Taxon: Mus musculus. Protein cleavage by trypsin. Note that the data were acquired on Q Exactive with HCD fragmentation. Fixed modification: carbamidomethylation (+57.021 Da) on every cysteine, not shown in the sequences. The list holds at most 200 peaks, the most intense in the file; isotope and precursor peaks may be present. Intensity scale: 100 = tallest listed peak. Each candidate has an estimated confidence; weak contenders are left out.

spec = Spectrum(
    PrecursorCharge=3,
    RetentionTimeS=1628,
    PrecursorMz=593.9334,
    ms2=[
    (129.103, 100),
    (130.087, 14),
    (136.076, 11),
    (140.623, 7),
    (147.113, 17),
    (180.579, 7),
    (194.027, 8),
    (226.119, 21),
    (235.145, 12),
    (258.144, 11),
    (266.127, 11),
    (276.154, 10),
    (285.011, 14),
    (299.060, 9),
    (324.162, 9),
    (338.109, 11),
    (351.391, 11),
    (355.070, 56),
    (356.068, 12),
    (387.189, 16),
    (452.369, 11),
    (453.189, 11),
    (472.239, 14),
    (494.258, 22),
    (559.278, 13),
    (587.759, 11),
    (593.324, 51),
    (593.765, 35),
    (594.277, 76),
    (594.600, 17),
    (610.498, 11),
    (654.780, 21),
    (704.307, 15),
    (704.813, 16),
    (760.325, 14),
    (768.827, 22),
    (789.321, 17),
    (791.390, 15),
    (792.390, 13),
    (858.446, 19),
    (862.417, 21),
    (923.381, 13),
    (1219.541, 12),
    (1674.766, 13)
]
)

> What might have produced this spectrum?
1. DKEVSDDEAEEKEEK (confidence 99%)

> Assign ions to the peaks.
129.103  y1-18
768.827  y13^2
654.780  y11^2
862.417  y7
226.119  b2-18
147.113  y1
789.321  b7
704.813  y12^2 13C
387.189  y3-18
791.390  y6
704.307  y12^2
130.087  y1-17
760.325  y13-17^2
472.239  b4
792.390  y6 13C
559.278  b5
258.144  y2-18
276.154  y2

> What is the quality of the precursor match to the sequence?
The calculated m/z comes out at 593.9304, for an error of +5.0 ppm.

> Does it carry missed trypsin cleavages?
2, namely after K2 and K12.

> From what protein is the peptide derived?
Heat shock protein HSP 90-alpha (Hsp90aa1, P07901), residues 227 to 241.

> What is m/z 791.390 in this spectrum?
Ion: y6. m/z: 791.390. Corresponds to the last 6 residues (EEKEEK), charge 1+.